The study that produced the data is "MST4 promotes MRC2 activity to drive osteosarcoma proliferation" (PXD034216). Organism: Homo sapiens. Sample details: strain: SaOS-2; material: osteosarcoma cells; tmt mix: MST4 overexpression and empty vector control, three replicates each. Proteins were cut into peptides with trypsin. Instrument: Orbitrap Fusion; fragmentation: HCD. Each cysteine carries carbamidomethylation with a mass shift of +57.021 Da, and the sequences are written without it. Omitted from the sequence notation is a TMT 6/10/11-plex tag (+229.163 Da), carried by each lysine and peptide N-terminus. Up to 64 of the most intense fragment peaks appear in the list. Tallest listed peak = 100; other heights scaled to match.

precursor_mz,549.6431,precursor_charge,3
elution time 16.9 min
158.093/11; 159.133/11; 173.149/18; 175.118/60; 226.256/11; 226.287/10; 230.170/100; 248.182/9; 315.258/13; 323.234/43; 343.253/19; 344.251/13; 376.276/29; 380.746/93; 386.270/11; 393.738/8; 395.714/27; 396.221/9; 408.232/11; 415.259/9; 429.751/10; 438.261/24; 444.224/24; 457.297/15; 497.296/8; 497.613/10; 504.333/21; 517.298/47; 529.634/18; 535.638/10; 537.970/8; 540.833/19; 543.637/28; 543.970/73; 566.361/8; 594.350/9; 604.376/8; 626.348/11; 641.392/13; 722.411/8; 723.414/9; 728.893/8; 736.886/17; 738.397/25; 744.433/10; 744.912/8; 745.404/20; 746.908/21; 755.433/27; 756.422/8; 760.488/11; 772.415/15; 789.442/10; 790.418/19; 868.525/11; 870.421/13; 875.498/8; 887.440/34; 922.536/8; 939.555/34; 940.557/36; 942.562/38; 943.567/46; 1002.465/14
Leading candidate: RQEEN(deam)DKLR, 90%
Calculated monoisotopic mass: 1645.9153 Da
Precursor mass error: -4.8 ppm
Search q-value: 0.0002
Protein match: Spectrin alpha chain, non-erythrocytic 1 (SPTAN1, Q13813)
Protein positions: 2199-2207
Precursor neutral mass: 1645.907 Da
Order not shown by the fragments: Q2-E4, K7-L8
Annotated peaks:
y1-NH3	158.093
y1	175.118
intact tag	230.170
y3++	323.234
y4++	380.746
b1	386.270
y5-NH3++	429.751
y5++	438.261
b5++	444.224
parent-H2O+++	543.637
parent-NH3+++	543.970
b3-NH3	626.348
y4	760.488
b4	772.415
b5-NH3	870.421
b5	887.440
b6	1002.465